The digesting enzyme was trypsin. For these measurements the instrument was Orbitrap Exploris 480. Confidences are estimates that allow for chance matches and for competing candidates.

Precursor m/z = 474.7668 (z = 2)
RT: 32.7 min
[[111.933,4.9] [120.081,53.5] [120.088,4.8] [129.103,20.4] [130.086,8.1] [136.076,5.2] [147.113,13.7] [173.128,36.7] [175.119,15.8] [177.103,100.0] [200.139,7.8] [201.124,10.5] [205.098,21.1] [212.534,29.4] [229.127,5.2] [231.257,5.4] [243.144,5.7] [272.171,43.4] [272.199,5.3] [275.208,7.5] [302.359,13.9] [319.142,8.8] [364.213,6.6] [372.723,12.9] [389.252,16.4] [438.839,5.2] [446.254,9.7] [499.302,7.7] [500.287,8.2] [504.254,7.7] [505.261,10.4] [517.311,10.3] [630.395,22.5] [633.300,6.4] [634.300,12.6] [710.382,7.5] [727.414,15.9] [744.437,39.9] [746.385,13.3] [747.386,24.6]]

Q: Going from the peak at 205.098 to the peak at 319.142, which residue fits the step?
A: A residue mass of 114.043, that of asparagine (N), matches the observed gap of 114.044.

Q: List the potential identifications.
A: GFNLQNKK (very high, 99%)

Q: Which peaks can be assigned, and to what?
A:
- 120.081: immonium F
- 129.103: y1-H2O
- 130.086: y1-NH3
- 147.113: y1
- 177.103: a2
- 205.098: b2
- 243.144: int NK
- 275.208: y2
- 319.142: b3
- 364.213: y6-NH3^2
- 372.723: y6^2
- 389.252: y3
- 446.254: y7^2
- 499.302: y4-H2O
- 500.287: y4-NH3
- 517.311: y4
- 630.395: y5
- 727.414: y6-NH3
- 744.437: y6

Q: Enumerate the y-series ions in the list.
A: y1, y2, y3, y4, y5, y6 and y7.

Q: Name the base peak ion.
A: m/z 177.103 is assigned as a2, that is, the first 2 residues (GF), charge 1+, minus CO.